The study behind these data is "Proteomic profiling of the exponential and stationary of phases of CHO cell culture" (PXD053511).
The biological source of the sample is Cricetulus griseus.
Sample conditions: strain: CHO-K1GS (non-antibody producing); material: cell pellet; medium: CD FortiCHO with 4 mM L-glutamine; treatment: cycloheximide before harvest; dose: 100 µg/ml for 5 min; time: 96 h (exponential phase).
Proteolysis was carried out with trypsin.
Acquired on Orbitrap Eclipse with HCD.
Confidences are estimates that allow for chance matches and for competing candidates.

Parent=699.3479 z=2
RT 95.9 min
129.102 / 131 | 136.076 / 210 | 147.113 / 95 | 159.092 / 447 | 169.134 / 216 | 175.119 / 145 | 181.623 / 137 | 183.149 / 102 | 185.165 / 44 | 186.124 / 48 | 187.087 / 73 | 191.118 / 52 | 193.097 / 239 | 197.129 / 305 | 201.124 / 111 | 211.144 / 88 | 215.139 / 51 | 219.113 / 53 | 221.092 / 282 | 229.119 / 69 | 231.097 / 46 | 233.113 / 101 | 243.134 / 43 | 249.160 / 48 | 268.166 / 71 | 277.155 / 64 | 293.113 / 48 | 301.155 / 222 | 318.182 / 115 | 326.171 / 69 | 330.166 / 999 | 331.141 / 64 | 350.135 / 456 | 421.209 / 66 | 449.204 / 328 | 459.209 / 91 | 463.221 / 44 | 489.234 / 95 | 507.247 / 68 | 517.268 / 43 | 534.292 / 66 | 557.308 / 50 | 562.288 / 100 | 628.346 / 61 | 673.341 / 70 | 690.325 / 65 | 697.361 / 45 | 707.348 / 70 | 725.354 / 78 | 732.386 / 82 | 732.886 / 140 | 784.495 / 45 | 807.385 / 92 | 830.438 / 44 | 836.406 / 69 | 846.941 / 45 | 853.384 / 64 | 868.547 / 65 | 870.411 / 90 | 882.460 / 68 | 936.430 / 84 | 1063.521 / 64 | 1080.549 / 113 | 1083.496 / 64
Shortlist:
#1 GYEVIYLTEPVD | 99%
Calculated monoisotopic mass: 1396.6762 Da | Share of listed intensity explained: 57% | Cleavages seen: 8 of 11 | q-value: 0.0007 | Measured neutral mass: 1396.681 Da | Termini: one end was not made by the enzyme | Residues the ladder does not order: G1-Y2, L7-T8, V11-D12
What each peak is:
* 136.08 = immonium Y
* 169.13 = int(PV-CO)
* 193.10 = a2
* 197.13 = int(PV)
* 201.12 = int(EV-CO)
* 215.14 = int(LT)
* 221.09 = b2
* 229.12 = int(EV)
* 231.10 = int(TE)
* 233.11 = y2
* 249.16 = int(IY-CO)
* 277.16 = int(IY)
* 293.11 = int(YE)
* 326.17 = int(EPV)
* 330.17 = y3
* 350.14 = b3
* 421.21 = a4
* 449.20 = b4
* 459.21 = y4
* 507.25 = int(YLTE)
* 534.29 = a5
* 562.29 = b5
* 673.34 = y6
* 697.36 = a6
* 707.35 = b6-H2O
* 725.35 = b6
* 836.41 = y7